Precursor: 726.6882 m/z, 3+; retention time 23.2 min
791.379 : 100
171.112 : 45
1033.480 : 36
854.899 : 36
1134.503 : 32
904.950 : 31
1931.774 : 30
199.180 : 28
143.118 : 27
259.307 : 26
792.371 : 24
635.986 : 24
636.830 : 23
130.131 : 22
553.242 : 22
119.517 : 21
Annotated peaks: y7 791.38, y10 1134.50, y15^2+ 854.90, b2 171.11, a2 143.12
Suggested sequence: LGAEVTCIEKDEVGGTC[Propionamide]LNR
Reliability: unlikely

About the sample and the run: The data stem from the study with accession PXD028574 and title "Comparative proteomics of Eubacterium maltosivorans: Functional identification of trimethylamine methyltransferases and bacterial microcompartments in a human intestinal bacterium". Biological source: Eubacterium maltosivorans. Experimental condition: material: cells; medium: basal medium with 2.5 g/L peptone and 2.5 g/L yeast extract; time: late exponential phase. The peptides result from digestion with trypsin. The peptide ions were fragmented by HCD; the mass spectrometer was Orbitrap Exploris 480.